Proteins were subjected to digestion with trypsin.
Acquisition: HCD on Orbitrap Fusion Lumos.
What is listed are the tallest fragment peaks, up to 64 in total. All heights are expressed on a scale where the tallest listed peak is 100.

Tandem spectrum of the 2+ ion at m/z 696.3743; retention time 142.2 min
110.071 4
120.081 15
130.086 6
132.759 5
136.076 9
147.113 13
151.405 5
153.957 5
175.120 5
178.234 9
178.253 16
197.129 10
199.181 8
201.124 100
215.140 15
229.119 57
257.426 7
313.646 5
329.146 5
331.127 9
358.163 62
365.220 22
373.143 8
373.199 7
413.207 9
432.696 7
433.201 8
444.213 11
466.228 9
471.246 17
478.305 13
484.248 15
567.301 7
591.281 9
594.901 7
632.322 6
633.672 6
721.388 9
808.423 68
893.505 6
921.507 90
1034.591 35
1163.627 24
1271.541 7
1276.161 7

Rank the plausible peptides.
DLEIISNELFAK (prob. 99%)

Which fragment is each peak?
y1 (147.113), y3 (365.220), y4 (478.305), y6 (721.388), y7 (808.423), y8 (921.507), y9 (1034.591), y10 (1163.627), b2 (229.119), b3 (358.163), b4 (471.246), y1-NH3 (130.086), a2 (201.124), internal SNE (331.127), internal ISNE (444.213), immonium F (120.081)

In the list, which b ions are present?
b2, b3 and b4.

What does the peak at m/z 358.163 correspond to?
m/z 358.163: b3, the first 3 residues (DLE), charge 1+.

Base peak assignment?
The annotation at m/z 201.124 is a2, which stands for the first 2 residues (DL), charge 1+, minus CO.